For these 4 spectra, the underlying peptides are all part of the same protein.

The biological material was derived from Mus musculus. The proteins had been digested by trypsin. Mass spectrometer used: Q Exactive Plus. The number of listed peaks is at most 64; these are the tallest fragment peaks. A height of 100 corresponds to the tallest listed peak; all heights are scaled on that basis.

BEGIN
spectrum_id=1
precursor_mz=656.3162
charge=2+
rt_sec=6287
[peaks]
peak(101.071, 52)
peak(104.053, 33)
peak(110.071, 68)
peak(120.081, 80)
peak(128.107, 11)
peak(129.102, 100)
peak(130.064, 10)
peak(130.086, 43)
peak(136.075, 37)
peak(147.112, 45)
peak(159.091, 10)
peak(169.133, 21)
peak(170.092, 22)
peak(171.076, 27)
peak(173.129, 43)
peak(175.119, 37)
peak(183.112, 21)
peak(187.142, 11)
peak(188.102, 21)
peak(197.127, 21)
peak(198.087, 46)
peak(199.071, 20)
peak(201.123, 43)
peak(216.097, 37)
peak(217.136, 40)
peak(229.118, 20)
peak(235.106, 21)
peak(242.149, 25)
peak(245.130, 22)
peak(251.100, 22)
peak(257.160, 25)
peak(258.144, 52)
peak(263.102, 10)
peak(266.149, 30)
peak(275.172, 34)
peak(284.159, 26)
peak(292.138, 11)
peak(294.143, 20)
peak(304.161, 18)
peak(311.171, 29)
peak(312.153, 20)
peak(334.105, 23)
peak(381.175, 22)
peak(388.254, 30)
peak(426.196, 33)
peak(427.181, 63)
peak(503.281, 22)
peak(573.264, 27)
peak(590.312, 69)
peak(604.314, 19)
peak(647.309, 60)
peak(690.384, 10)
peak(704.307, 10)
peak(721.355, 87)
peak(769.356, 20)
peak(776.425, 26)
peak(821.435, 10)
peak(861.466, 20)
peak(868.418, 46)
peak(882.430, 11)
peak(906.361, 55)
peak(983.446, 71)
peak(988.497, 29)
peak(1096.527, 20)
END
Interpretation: QSIDFMSDLQK
Match confidence: confident, 99%
Fragment matches:
mz,ion
101.071,a1
104.053,imm M
120.081,imm F
129.102,y1-H2O
130.086,y1-NH3
147.112,y1
173.129,int(SI-CO)
183.112,int(SI-H2O)
188.102,a2
198.087,b2-H2O
199.071,b2-NH3
201.123,int(SI)
216.097,b2
229.118,int(ID)
235.106,int(DF-CO)
242.149,int(LQ)
257.160,y2-H2O
258.144,y2-NH3
263.102,int(DF)
275.172,y2
311.171,b3-H2O
312.153,b3-NH3
334.105,int(MSD)
388.254,y3
426.196,b4-H2O
427.181,b4-NH3
503.281,y4
573.264,b5-H2O
590.312,y5
647.309,precursor-H2O++
704.307,b6-H2O
721.355,y6
868.418,y7
906.361,b8-H2O
983.446,y8
1096.527,y9

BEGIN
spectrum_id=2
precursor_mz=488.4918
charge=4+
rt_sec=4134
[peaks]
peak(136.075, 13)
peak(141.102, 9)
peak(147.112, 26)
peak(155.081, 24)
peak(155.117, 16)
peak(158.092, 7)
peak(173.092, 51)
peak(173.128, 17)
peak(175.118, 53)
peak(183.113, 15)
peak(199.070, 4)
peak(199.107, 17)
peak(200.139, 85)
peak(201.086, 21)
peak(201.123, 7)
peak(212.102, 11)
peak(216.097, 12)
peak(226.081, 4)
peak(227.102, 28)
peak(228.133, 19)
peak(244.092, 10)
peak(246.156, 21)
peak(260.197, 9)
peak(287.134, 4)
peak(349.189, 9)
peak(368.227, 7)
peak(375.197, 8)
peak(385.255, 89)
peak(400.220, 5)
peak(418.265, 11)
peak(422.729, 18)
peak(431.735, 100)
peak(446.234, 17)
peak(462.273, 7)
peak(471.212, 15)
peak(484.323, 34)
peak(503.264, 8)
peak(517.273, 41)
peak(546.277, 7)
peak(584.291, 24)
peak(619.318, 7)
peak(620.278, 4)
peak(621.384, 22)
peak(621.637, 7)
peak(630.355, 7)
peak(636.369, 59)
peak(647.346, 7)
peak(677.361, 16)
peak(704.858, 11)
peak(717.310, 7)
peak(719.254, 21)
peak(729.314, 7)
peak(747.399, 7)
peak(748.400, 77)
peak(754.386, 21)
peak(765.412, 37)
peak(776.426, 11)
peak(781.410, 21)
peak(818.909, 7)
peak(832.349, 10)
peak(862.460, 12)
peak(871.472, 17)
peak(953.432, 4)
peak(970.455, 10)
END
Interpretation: AENEVDRDLQC[Carbamidomethyl]HVPIR
Match confidence: confident, 99%
Fragment matches:
mz,ion
158.092,y1-NH3
173.092,a2
175.118,y1
201.086,b2
287.134,a3
368.227,y3-NH3
385.255,y3
484.323,y4
503.264,y12+++
546.277,y13+++
584.291,y14+++
621.384,y5
647.346,y10++
704.858,y11++
754.386,y12++
781.410,y6
818.909,y13++
Looks chimeric with: GGPEFASALK (2+, m/z 488.76): y1 147.112, b3 212.102, y2 260.197, y4 418.265, y6 636.369, y7 765.412, y8 862.460

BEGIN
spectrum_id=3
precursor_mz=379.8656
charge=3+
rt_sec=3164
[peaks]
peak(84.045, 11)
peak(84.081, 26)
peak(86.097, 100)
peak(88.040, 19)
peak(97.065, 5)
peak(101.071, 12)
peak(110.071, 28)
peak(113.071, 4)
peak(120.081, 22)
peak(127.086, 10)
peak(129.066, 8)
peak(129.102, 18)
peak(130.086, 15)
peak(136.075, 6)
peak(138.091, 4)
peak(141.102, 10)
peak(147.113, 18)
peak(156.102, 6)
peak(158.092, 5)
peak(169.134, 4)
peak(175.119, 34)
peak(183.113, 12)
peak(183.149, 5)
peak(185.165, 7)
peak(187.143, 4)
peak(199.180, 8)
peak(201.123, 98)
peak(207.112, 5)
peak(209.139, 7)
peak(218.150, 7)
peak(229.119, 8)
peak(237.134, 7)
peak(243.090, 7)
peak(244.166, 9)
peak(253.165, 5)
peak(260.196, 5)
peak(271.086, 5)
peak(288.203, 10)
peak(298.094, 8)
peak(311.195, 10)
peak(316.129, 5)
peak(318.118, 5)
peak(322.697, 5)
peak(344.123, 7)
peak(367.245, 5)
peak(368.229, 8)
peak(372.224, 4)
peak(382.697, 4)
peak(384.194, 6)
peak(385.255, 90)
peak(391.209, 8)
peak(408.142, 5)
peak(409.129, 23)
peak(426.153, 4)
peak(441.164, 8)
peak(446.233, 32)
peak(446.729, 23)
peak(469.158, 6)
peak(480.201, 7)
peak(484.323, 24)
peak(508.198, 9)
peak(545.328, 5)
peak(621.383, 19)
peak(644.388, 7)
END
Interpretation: DLQC[Carbamidomethyl]HVPIR
Match confidence: confident, 99%
Fragment matches:
mz,ion
84.045,imm Q-NH3
86.097,imm L/I
88.040,a1
101.071,imm Q
110.071,imm H
158.092,y1-NH3
175.119,y1
201.123,a2
209.139,int(HV-CO)
229.119,b2
237.134,int(HV)
288.203,y2
311.195,y5++
367.245,y3-H2O
368.229,y3-NH3
382.697,y6-NH3++
385.255,y3
391.209,y6++
426.153,int(QC[Carbamidomethyl]H)
446.729,y7-NH3++
484.323,y4
621.383,y5

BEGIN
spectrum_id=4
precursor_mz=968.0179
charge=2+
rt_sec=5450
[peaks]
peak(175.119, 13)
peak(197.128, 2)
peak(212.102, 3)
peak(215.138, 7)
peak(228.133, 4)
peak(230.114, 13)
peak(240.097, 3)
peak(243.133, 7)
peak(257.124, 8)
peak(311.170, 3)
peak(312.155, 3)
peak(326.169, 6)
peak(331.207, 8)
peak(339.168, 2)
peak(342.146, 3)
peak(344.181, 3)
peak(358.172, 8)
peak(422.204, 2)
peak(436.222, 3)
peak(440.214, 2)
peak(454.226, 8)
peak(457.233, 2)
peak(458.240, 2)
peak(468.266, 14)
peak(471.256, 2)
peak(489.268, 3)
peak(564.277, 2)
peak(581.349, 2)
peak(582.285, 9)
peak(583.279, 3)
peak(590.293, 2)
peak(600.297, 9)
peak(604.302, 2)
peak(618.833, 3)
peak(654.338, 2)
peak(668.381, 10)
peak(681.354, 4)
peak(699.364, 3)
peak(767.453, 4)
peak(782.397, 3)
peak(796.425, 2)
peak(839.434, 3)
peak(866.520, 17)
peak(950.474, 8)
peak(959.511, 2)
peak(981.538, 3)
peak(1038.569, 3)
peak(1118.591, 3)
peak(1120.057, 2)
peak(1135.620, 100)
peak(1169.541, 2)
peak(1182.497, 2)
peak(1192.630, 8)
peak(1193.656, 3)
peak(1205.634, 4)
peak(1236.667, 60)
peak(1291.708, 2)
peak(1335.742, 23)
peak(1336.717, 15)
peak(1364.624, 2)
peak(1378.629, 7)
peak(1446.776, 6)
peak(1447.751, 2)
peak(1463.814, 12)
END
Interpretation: ELTQQVTPGDVVSIHGVR
Match confidence: confident, 99%
Fragment matches:
mz,ion
175.119,y1
212.102,int(TQ-H2O)
215.138,a2
228.133,int(QV)
230.114,int(TQ)
243.133,b2
257.124,int(QQ)
326.169,b3-H2O
331.207,y3
344.181,b3
358.172,int(TQQ)
454.226,b4-H2O
468.266,y4
471.256,int(LTQQ)
581.349,y5
582.285,b5-H2O
583.279,b5-NH3
600.297,b5
618.833,y12++
668.381,y6
681.354,b6-H2O
699.364,b6
767.453,y7
782.397,b7-H2O
796.425,y15++
866.520,y8
959.511,precursor-NH3++
981.538,y9
1038.569,y10
1118.591,y11-NH3
1135.620,y11
1236.667,y12
1335.742,y13
1446.776,y14-NH3

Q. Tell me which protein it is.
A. Bromodomain-containing protein 7 (Brd7, O88665).

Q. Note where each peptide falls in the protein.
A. AENEVDRDLQCHVPIR (97-112), DLQCHVPIR (104-112), QSIDFMSDLQK (242-252), ELTQQVTPGDVVSIHGVR (595-612).

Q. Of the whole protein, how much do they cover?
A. Together they cover 45 out of 651 residues (7%).